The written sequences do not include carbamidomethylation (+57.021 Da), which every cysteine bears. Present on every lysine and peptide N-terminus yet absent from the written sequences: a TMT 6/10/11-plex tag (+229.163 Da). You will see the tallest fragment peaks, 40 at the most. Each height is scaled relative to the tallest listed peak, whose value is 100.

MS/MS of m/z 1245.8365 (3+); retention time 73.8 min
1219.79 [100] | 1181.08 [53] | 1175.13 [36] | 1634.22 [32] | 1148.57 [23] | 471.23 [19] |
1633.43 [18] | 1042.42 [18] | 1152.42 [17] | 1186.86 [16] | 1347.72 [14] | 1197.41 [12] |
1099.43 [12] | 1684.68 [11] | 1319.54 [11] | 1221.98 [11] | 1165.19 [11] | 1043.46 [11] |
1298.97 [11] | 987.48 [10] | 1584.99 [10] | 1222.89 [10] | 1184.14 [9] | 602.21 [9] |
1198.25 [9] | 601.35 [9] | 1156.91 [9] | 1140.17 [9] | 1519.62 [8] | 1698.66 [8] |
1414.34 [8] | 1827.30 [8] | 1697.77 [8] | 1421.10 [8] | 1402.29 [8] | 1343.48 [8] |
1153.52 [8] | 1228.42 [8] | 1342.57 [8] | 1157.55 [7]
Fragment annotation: y12+ at 1342.57, y25++ at 1347.72, y29++ at 1584.99, b2+ at 471.23, b7+ at 1042.42, b8+ at 1099.43, b14+ at 1697.77, y11-H3PO4+ at 1157.55, y22-H3PO4++ at 1156.91, b20-H3PO4++ at 1148.57, b25-H3PO4++ at 1414.34, y30++ or b29-H2O++ at 1633.43, b7+ M+1 at 1043.46, y12+ M+1 at 1343.48, b14+ M+1 at 1698.66
Top hit: LQPPS(+79.97)PLGPEGSVEES(+79.97)EAEASGEEEEGDGT(+79.97)PR, low; LQPPS(+79.97)PLGPEGS(+79.97)VEESEAEASGEEEEGDGT(+79.97)PR, very low; LQPPS(+79.97)PLGPEGSVEES(+79.97)EAEAS(+79.97)GEEEEGDGTPR, very low; LQPPS(+79.97)PLGPEGS(+79.97)VEESEAEAS(+79.97)GEEEEGDGTPR, very low
Protein match: Helicase SRCAP (SRCAP, Q6ZRS2)
Position in protein: 3157-3188
Taxon: Homo sapiens
Precursor neutral mass: 3734.488 Da

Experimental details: The sample derives from Homo sapiens. The sample: strain: HEK293T; material: cells; extract: phosphopeptide enrichment (Fe-NTA); fraction: 2. Digested with trypsin. For these measurements the instrument was Orbitrap Fusion Lumos and fragmentation was done by CID. Fragments were measured at unit resolution, so match them within 0.5 m/z.